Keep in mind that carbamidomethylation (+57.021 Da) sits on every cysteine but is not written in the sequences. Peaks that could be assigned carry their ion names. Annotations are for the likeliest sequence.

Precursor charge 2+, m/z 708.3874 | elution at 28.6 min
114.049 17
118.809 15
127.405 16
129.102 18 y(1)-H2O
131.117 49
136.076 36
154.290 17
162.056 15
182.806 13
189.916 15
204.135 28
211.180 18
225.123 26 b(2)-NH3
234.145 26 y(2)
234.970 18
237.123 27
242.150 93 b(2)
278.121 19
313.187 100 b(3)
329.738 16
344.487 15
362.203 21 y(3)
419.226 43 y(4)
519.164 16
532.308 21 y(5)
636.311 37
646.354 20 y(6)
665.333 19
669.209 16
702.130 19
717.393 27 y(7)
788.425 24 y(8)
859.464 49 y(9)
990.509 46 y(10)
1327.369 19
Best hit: IQALMAAANIGQSK
Assignment confidence: confident, 99%
Formula: C60H106N18O19S; Explained intensity: 53%; Observed mass: 1414.760 Da

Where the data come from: Proteins were subjected to digestion with trypsin. Measured on Q Exactive.